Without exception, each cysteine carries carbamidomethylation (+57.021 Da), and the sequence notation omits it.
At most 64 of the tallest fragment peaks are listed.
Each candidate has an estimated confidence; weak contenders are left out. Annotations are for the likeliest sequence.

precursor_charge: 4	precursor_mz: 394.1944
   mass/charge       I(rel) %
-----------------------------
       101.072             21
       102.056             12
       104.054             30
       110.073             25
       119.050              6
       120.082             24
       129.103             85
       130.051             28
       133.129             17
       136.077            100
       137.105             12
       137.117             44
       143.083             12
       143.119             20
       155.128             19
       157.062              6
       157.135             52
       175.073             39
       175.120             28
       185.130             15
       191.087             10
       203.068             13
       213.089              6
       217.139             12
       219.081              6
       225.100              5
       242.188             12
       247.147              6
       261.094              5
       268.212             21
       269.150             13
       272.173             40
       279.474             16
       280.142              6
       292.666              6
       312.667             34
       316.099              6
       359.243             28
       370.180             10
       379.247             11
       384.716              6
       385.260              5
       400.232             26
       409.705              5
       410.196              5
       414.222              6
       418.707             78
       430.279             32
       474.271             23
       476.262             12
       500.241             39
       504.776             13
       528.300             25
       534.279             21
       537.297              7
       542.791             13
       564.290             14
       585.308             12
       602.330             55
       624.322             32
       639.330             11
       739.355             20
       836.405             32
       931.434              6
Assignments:
ion	m/z
imm. Q	101.072
imm. M	104.054
imm. H	110.073
imm. Y	136.077
a2	175.073
y1	175.120
internal SM-28	191.087
b2	203.068
internal PD	213.089
internal SM	219.081
internal SH	225.100
internal LK	242.188
y4^2	269.150
y2	272.173
y7^3	279.474
y5^2	312.667
b3-18	316.099
y6^2	370.180
y3	400.232
y7-18^2	409.705
y7-17^2	410.196
y10^3	414.222
y7^2	418.707
y8^2	500.241
y4	537.297
y9^2	564.290
y5	624.322
y6	739.355
y7	836.405
Likeliest peptide: DSMLKYPDSHQPR, 0.99
Chemical formula: C67H104N20O22S
Error: +8.3 ppm
Share of listed intensity explained: 50%
Protein match: HCLS1-associated protein X-1 (HAX1, O00165)
Location: 127-139
Protein's organism: Homo sapiens
Measured neutral mass: 1572.748 Da
Order not shown by the fragments: D1-S2

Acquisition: Taxon: Homo sapiens. Sample conditions: extract: whole proteome; method: triplex SILAC (light/medium/heavy), basic reversed-phase fractionation, Q Exactive; silac mix: light DMSO, medium lenalidomide 1 uM, heavy lenalidomide 10 uM; fraction: 19. Digestion was done with trypsin. Fragmentation was done with HCD.